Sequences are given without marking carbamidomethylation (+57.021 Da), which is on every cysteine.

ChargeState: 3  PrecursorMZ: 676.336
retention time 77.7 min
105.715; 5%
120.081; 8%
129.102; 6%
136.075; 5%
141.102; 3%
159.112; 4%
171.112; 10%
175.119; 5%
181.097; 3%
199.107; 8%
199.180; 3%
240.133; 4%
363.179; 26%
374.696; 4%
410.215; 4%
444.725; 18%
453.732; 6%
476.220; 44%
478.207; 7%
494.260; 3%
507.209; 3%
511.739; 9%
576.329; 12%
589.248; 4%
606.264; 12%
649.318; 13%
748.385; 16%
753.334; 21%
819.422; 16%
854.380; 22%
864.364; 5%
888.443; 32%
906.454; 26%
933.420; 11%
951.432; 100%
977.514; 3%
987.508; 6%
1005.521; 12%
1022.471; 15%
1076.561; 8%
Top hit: KIDEYVASVAPTFQDGMR
Match confidence: 99%
Alternatives: none
Elemental formula: C89H139N23O29S
Calculated mass: 2025.9830 Da
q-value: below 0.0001
Observed mass: 2025.986 Da
Residues the ladder does not order: K1-Y5, G16-M17
Interpreted peaks:
m/z 175.119: y1+ +R
m/z 363.179: y3+ +GM
m/z 478.207: y4+ +D
m/z 606.264: y5+ +Q
m/z 753.334: y6+ +F
m/z 854.380: y7+ +T
m/z 951.432: y8+ +P
m/z 476.220: y8++
m/z 1022.471: y9+ +A
m/z 511.739: y9++
m/z 649.318: b5+
m/z 748.385: b6+ +V
m/z 374.696: b6++
m/z 819.422: b7+ +A
m/z 410.215: b7++
m/z 906.454: b8+ +S
m/z 453.732: b8++
m/z 1005.521: b9+ +V
m/z 1076.561: b10+ +A
m/z 933.420: y8-H2O+
m/z 888.443: b8-H2O+
m/z 444.725: b8-H2O++
m/z 987.508: b9-H2O+
m/z 494.260: b9-H2O++
m/z 171.112: internal VA
m/z 181.097: internal PT-H2O
m/z 199.107: internal PT
m/z 507.209: internal DEYV
m/z 120.081: immonium F
m/z 136.075: immonium Y

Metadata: Organism(s): Marchantia polymorpha. Protease: trypsin. Run on Q Exactive Plus, fragmented with HCD.